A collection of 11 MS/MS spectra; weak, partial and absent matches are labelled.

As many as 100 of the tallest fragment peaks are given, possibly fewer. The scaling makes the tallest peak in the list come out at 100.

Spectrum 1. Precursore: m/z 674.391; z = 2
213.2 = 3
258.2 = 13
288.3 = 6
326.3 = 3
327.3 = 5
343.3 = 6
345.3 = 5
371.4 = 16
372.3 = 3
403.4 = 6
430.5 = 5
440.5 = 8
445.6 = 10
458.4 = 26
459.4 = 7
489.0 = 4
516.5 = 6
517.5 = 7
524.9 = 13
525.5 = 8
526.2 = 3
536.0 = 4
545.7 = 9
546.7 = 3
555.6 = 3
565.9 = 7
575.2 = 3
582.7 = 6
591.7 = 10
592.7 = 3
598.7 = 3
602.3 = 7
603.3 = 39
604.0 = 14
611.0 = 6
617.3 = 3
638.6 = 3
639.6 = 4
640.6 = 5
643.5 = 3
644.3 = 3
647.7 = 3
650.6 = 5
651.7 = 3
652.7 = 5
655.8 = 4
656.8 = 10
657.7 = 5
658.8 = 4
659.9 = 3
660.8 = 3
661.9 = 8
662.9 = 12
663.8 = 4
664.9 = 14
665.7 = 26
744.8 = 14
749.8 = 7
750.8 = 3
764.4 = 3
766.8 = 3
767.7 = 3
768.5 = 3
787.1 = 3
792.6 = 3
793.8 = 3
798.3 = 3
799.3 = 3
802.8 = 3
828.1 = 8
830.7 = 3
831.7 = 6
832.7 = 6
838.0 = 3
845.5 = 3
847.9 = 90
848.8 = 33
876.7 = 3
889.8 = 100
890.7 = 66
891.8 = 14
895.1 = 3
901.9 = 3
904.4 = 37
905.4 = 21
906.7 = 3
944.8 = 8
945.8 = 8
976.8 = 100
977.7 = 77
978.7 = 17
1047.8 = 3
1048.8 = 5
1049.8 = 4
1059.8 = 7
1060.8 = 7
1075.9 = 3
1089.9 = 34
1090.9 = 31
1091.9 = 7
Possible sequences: {"SGIISPIYIDLR with an M+1 precursor": 0.99}
Elemental formula: C62H103N15O18
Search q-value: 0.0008
Peak annotations:
m/z 258.2: b3
m/z 288.3: y2
m/z 343.3: a4
m/z 371.4: b4
m/z 372.3: b4 iso1
m/z 403.4: y3
m/z 430.5: a5
m/z 440.5: b5-H2O
m/z 445.6: y7^2
m/z 458.4: b5
m/z 459.4: b5 iso1
m/z 516.5: y4
m/z 545.7: y9^2
m/z 650.6: b7-H2O
m/z 664.9: precursor-H2O^2
m/z 792.6: y6
m/z 831.7: b8
m/z 889.8: y7
m/z 890.7: y7 iso1
m/z 944.8: b9
m/z 976.8: y8
m/z 977.7: y8 iso1
m/z 1059.8: b10
m/z 1089.9: y9

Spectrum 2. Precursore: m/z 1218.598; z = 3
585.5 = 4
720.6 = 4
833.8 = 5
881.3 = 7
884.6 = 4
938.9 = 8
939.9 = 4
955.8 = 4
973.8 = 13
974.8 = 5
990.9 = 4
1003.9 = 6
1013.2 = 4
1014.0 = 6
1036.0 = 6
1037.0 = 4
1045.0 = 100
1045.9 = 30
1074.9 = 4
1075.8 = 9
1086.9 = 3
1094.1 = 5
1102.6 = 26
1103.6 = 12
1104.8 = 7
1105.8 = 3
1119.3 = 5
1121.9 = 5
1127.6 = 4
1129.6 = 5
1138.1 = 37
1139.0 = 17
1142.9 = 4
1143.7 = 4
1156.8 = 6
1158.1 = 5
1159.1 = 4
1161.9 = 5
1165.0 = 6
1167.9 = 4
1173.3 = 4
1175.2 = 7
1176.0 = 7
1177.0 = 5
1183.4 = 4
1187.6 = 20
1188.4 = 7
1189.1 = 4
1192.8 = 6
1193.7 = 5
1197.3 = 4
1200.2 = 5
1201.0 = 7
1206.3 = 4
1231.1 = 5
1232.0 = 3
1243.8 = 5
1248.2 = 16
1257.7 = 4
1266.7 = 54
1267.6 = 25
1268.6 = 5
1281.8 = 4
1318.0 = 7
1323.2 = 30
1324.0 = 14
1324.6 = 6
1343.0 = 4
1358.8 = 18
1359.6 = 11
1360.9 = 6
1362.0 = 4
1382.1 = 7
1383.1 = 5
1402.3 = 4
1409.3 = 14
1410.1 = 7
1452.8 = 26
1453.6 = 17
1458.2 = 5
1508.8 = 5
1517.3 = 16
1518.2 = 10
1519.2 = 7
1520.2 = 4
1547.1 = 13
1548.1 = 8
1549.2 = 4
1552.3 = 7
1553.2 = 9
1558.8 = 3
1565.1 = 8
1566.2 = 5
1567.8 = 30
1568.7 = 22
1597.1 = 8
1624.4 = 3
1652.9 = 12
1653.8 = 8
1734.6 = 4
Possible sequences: {"QGYGLTESTAIASVADPDDLEHYGSAGLLSSN(deam)TLAK with an M+1 precursor": 0.60}
Peak annotations:
m/z 938.9: y18^2
m/z 1045.0: y20^2
m/z 1075.8: y11
m/z 1102.6: y21^2 or y33^3
m/z 1138.1: y22^2
m/z 1187.6: y23^2
m/z 1231.1: y24^2
m/z 1266.7: y25^2
m/z 1323.2: y26^2
m/z 1358.8: y27^2
m/z 1409.3: y28^2
m/z 1452.8: y29^2
m/z 1517.3: y30^2
m/z 1567.8: y31^2
m/z 1624.4: y32^2
m/z 1652.9: y33^2 or b33-H2O^2

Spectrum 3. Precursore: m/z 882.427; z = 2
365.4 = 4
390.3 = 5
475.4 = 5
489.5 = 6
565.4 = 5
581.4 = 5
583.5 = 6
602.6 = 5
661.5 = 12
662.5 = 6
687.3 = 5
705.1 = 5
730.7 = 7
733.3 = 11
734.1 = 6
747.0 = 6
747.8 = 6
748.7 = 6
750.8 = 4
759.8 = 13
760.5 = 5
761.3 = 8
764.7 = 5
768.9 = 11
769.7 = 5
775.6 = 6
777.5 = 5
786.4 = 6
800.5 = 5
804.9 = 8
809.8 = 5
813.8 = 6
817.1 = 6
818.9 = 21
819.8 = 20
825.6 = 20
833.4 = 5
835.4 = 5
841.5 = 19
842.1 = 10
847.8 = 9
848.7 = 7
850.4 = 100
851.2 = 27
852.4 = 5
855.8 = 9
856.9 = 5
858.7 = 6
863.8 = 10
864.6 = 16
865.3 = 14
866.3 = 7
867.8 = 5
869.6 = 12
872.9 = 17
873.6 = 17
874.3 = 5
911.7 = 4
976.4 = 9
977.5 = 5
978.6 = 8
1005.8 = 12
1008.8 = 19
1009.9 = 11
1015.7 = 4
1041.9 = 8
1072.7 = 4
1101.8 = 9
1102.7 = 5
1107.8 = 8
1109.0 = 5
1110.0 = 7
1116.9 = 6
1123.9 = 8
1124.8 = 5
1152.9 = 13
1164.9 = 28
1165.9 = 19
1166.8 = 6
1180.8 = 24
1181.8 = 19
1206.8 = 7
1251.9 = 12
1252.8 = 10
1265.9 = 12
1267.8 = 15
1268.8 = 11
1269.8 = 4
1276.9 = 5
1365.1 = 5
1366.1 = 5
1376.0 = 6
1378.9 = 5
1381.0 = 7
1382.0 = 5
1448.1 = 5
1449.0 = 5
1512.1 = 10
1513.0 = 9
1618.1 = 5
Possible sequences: {"HNMLSPFTAGWQM(ox)VK with an M+1 precursor": 0.80, "HNM(ox)LSPFTAGWQMVK with an M+1 precursor": 0.10}
The fragments leave the site open.
Peak annotations for the first candidate:
m/z 565.4: b5-H2O
m/z 583.5: b5
m/z 835.4: y7
m/z 872.9: precursor-H2O^2
m/z 1180.8: y10
m/z 1181.8: y10 iso1
m/z 1267.8: y11
m/z 1268.8: y11 iso1

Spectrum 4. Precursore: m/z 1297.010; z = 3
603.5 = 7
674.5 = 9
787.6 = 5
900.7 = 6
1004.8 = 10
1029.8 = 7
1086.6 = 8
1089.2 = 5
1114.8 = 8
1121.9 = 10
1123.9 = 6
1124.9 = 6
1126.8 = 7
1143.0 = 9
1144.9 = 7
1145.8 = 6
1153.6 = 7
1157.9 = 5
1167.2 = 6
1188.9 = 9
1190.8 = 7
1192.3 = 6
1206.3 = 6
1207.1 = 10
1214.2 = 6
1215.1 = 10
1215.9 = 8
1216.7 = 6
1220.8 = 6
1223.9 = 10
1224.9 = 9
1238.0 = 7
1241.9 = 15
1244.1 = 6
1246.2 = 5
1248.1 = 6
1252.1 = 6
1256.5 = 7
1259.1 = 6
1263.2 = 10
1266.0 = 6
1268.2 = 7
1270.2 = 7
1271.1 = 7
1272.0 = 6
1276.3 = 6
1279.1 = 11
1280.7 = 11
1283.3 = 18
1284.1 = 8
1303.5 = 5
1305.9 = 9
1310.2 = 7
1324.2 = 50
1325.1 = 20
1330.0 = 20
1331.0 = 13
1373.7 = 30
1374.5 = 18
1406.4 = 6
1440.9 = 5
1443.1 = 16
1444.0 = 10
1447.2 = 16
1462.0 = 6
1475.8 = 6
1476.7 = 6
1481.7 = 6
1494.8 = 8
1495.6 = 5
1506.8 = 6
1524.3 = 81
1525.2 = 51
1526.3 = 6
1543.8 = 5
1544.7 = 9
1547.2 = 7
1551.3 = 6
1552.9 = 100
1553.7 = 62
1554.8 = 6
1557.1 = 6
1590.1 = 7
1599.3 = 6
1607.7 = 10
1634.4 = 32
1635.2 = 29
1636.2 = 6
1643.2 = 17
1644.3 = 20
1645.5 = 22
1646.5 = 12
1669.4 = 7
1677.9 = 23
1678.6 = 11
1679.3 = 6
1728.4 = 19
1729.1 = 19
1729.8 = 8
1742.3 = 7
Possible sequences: {"GVLYTSYGPGFVPEDTIVHIVSILN(deam)ADELIAGGGGEVK with an M+1 precursor": 0.90}
Elemental formula: C177H275N41O57
Protein's organism: Selaginella moellendorffii
Peak annotations:
m/z 674.5: y8
m/z 787.6: y9
m/z 900.7: y10
m/z 1029.8: y11
m/z 1126.8: y12-H2O
m/z 1143.0: b11
m/z 1241.9: b12
m/z 1324.2: y26^2
m/z 1524.3: y30^2
m/z 1552.9: y31^2
m/z 1557.1: y16
m/z 1634.4: y32^2
m/z 1677.9: y33^2

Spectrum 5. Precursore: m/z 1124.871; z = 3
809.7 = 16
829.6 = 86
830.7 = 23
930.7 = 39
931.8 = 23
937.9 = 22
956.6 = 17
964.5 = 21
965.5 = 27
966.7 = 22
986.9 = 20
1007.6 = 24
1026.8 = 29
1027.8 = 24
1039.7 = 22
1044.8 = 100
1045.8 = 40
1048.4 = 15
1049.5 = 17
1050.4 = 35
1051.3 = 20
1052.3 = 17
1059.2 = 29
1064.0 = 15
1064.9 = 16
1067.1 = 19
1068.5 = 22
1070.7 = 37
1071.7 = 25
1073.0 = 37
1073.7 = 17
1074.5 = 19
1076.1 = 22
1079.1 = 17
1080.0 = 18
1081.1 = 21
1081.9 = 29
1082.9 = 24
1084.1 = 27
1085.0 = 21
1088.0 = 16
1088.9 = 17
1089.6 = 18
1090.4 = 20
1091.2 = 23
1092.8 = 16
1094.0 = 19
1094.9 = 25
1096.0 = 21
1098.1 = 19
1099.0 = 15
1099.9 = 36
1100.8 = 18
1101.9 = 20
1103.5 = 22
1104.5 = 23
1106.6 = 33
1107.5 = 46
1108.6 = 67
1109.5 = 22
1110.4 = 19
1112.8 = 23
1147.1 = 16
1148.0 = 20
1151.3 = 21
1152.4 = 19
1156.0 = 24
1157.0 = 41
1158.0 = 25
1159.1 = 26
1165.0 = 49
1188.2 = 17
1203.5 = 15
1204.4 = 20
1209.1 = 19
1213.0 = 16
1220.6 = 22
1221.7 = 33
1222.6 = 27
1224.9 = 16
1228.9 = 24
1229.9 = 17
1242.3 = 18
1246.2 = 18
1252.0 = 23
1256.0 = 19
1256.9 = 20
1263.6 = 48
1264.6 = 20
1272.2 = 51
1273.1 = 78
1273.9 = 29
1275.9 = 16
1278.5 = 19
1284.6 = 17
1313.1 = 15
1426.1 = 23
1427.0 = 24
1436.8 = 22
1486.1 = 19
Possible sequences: {"AFGGLHILFNNAGIMDAN(deam)DGDAINTPDDVIDR": 0.35, "AFGGLHILFNNAGIMDANDGDAINTPDDVIDR with an M+1 precursor": 0.30, "AFGGLHILFN(deam)NAGIMDANDGDAINTPDDVIDR": 0.10, "AFGGLHILFNN(deam)AGIMDANDGDAINTPDDVIDR": 0.10}
Either deamidation, or the instrument picked a heavier isotope.
Peak annotations for the first candidate:
m/z 809.7: b8
m/z 829.6: y7
m/z 830.7: y7 iso1
m/z 930.7: y8
m/z 931.8: y8 iso1
m/z 956.6: b9
m/z 1044.8: y9
m/z 1045.8: y9 iso1
m/z 1070.7: b10
m/z 1071.7: b10 iso1
m/z 1073.0: b21^2
m/z 1108.6: b22^2
m/z 1165.0: b23^2
m/z 1228.9: y11
m/z 1229.9: y11 iso1
m/z 1256.0: b12
m/z 1273.1: b25^2
m/z 1426.1: b14
m/z 1427.0: b14 iso1
m/z 1486.1: b29^2

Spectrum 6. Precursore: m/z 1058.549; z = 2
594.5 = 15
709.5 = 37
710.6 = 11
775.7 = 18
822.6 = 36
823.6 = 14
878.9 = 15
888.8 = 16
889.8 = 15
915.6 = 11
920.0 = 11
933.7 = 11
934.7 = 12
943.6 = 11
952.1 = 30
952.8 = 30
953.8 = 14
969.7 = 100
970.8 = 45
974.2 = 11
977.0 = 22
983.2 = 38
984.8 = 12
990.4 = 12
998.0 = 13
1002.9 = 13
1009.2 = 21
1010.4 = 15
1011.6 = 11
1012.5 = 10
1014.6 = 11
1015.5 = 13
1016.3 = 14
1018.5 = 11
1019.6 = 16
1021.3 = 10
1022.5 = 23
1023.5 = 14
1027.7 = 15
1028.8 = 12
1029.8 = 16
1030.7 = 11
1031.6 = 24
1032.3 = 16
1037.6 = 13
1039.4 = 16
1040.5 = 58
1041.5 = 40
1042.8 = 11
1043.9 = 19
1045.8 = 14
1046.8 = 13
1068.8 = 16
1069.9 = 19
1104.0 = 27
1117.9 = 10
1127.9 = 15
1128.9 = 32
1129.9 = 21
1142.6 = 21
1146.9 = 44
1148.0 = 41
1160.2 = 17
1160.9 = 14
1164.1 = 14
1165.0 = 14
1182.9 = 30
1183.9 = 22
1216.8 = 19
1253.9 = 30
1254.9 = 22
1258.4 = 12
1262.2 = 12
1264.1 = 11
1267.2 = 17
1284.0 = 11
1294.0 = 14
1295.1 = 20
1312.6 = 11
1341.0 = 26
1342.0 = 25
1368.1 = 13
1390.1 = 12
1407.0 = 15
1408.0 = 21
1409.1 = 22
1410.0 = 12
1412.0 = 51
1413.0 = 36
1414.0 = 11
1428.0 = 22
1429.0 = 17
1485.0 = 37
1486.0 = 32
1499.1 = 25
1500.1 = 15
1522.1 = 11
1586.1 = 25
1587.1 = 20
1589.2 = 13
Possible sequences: {"VLFGLTGSSANVFLDNAAYR with an M+1 precursor": 0.99}
Elemental formula: C96H147N25O29
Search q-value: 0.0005
Peak annotations:
m/z 594.5: y5
m/z 709.5: y6
m/z 710.6: y6 iso1
m/z 775.7: b8
m/z 822.6: y7
m/z 823.6: y7 iso1
m/z 878.9: y17^2
m/z 915.6: b10-H2O
m/z 933.7: b10
m/z 952.1: y18^2
m/z 969.7: y8
m/z 970.8: y8 iso1
m/z 1029.8: b11-H2O
m/z 1030.7: b11-H2O iso1
m/z 1068.8: y9
m/z 1128.9: b12-H2O
m/z 1129.9: b12-H2O iso1
m/z 1146.9: b12
m/z 1182.9: y10
m/z 1183.9: y10 iso1
m/z 1253.9: y11
m/z 1254.9: y11 iso1
m/z 1294.0: b13
m/z 1341.0: y12
m/z 1342.0: y12 iso1
m/z 1407.0: b14
m/z 1428.0: y13
m/z 1429.0: y13 iso1
m/z 1485.0: y14
m/z 1486.0: y14 iso1
m/z 1522.1: b15
m/z 1586.1: y15
m/z 1587.1: y15 iso1

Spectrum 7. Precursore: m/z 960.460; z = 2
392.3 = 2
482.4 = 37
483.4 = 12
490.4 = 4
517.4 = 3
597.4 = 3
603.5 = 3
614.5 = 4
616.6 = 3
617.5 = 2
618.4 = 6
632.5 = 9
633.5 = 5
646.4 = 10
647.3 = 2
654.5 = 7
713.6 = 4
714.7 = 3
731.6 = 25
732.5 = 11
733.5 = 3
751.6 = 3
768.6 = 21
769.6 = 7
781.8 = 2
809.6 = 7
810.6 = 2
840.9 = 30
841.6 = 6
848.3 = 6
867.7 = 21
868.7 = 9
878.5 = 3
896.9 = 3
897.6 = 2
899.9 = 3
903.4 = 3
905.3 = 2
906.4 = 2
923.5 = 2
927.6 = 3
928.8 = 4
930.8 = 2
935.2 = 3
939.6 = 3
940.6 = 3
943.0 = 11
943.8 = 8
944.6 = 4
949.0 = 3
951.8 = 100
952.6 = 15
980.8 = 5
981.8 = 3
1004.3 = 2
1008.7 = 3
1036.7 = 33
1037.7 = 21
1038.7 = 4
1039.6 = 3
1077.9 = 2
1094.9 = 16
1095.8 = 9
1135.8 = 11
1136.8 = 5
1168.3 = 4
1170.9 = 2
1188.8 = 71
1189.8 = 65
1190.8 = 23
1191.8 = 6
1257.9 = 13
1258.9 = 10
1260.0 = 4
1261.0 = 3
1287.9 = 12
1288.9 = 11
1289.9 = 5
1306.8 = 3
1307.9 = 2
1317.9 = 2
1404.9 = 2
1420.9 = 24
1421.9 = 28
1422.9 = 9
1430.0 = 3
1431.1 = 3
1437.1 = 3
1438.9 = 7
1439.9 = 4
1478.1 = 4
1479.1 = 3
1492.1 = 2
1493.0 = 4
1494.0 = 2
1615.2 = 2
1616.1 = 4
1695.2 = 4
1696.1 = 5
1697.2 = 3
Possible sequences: {"AAVDAGFVPNDMQ(deam)IGQTGK": 0.30}
Peak annotations:
m/z 603.5: y6
m/z 614.5: b7-H2O
m/z 632.5: b7
m/z 633.5: b7 iso1
m/z 713.6: b8-H2O
m/z 731.6: b8
m/z 943.0: b10
m/z 943.8: b10 iso1
m/z 951.8: precursor-H2O^2
m/z 1170.9: b12-H2O
m/z 1188.8: b12
m/z 1189.8: y11
m/z 1190.8: y11 iso1
m/z 1317.9: b13
m/z 1493.0: y14
m/z 1494.0: y14 iso1
m/z 1616.1: b16

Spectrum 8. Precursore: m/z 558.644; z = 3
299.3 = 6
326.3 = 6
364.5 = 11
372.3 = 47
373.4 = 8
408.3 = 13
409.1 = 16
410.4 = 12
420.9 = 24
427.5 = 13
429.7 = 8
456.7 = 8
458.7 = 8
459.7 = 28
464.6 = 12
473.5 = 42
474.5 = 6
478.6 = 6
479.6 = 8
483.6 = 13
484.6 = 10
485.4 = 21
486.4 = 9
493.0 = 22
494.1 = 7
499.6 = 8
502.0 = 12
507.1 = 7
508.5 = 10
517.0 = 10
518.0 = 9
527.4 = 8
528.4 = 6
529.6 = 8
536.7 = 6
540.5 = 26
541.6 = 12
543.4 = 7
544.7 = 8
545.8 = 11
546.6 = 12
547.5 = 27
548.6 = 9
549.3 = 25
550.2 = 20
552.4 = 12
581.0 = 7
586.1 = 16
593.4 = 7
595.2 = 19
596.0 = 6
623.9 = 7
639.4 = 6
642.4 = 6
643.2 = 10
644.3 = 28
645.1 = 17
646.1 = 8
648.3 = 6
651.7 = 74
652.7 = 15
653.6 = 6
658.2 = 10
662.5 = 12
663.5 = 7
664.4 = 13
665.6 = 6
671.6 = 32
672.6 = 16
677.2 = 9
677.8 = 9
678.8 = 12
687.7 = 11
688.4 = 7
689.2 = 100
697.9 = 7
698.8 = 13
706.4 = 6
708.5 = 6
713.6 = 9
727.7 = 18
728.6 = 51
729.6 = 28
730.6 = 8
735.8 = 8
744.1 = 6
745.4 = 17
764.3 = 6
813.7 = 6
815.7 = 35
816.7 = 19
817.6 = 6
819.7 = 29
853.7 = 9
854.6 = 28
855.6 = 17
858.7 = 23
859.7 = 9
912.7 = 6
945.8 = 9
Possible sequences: {"KIDAVMSLSGWLPAGK with an M+1 precursor": 0.99}
Elemental formula: C76H125N19O21S
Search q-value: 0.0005
Peak annotations:
m/z 372.3: y4
m/z 373.4: y4 iso1
m/z 408.3: y8^2
m/z 410.4: b4-H2O
m/z 473.5: b9^2
m/z 485.4: y5
m/z 486.4: y5 iso1
m/z 502.0: b10^2
m/z 508.5: y10^2
m/z 527.4: b5
m/z 595.2: b11^2
m/z 651.7: b12^2
m/z 671.6: y6
m/z 672.6: y6 iso1
m/z 728.6: y7
m/z 729.6: y7 iso1
m/z 735.8: b14^2
m/z 745.4: b7
m/z 815.7: y8
m/z 816.7: y8 iso1
m/z 858.7: b8
m/z 859.7: b8 iso1
m/z 945.8: b9

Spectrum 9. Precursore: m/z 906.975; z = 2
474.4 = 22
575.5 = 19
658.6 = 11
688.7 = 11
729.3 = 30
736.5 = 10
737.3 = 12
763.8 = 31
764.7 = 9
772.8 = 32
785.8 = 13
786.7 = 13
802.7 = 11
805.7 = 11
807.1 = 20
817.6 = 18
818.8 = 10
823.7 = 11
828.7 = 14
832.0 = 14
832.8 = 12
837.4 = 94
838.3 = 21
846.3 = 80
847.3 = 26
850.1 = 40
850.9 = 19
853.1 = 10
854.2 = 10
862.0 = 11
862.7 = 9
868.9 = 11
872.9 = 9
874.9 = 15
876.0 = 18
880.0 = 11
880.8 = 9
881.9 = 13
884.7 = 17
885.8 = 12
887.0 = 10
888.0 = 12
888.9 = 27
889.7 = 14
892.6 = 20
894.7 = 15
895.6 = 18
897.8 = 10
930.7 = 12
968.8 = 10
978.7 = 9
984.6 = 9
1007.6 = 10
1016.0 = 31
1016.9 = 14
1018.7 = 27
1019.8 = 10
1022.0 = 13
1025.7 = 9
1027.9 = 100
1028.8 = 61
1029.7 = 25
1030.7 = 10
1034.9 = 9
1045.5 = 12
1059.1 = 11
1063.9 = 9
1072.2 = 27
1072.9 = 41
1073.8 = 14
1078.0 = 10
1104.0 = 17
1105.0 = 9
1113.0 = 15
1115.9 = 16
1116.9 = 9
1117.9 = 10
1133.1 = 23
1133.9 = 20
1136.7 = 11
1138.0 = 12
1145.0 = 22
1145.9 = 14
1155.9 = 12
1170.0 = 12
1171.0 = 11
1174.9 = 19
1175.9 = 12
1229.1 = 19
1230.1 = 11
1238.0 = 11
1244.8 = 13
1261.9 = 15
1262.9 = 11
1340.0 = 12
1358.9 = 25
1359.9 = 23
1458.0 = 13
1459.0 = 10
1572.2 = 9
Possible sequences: {"LQLVNEM(ox)YFAIALDR with an M+1 precursor": 0.85}
Elemental formula: C82H130N20O24S
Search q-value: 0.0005
Peak annotations:
m/z 474.4: y4
m/z 658.6: y6
m/z 729.3: y12^2
m/z 850.1: y14^2
m/z 1007.6: b8

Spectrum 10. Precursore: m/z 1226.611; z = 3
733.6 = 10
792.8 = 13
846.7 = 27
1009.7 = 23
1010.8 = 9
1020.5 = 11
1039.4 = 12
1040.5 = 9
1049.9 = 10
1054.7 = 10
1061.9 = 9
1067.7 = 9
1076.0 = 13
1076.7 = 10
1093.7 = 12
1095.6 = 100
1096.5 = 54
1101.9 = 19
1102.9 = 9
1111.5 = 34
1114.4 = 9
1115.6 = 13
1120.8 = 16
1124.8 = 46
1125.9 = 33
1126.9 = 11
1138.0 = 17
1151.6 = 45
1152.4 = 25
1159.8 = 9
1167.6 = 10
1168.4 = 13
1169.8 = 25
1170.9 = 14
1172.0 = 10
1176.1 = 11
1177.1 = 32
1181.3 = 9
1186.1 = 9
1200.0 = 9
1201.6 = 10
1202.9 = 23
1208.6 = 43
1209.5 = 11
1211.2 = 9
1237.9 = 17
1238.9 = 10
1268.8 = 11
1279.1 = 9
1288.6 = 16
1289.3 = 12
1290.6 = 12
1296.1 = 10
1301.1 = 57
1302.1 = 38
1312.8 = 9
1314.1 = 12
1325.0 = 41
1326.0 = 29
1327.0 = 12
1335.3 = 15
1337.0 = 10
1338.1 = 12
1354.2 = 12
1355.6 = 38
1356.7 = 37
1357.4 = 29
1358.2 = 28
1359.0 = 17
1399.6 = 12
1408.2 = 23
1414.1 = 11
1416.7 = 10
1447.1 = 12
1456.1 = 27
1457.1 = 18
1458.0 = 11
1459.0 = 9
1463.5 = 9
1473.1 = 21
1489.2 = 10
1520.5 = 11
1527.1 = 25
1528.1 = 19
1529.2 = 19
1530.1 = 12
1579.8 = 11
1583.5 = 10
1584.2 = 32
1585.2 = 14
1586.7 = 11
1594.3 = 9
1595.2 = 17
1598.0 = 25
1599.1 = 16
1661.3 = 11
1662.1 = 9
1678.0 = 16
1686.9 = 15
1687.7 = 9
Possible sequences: {"ELLGVDDFLVSTDKEQ(deam)M(ox)AAAAMSIDYIIDTVSAK with an M+1 precursor": 0.65}
Peak annotations:
m/z 733.6: y7
m/z 846.7: y8
m/z 1009.7: y9
m/z 1010.8: y9 iso1
m/z 1111.5: b21^2
m/z 1124.8: y10
m/z 1125.9: y10 iso1
m/z 1177.1: b22^2
m/z 1237.9: y11
m/z 1238.9: y11 iso1
m/z 1325.0: y12
m/z 1326.0: y12 iso1
m/z 1456.1: y13
m/z 1457.1: y13 iso1
m/z 1473.1: b27^2
m/z 1527.1: y14
m/z 1528.1: y14 iso1
m/z 1583.5: y29^2
m/z 1598.0: y15
m/z 1599.1: y15 iso1

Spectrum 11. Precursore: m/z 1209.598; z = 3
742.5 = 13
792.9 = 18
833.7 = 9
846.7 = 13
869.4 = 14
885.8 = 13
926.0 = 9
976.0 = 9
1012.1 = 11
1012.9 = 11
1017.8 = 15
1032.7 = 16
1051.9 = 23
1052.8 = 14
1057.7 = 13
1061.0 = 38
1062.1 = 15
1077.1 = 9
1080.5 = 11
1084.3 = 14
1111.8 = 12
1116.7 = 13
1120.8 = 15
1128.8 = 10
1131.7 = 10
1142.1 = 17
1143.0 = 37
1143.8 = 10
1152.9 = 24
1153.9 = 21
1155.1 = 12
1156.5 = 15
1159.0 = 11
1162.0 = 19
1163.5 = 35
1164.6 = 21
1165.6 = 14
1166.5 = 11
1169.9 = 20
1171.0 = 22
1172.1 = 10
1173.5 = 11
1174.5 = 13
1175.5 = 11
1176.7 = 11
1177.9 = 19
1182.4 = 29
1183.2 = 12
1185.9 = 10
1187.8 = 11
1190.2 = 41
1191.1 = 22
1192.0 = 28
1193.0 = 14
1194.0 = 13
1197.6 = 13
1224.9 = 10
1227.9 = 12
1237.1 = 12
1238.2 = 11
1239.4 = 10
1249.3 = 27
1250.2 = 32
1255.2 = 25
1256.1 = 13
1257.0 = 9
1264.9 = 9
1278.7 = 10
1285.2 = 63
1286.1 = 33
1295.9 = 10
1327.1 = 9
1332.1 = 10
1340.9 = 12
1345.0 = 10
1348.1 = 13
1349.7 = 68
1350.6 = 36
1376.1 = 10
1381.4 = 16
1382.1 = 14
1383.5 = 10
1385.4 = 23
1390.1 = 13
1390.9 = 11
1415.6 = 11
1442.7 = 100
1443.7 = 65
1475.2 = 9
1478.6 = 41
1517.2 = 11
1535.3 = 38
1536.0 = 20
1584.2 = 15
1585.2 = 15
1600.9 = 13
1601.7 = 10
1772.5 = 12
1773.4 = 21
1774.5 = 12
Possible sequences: none found

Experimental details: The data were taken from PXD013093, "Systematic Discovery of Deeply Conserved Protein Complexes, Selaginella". The sample comes from Selaginella moellendorffii. The protease here was trypsin. The instrument used was Orbitrap Fusion Lumos. Fragment masses are of low resolution, good to about 0.5 m/z.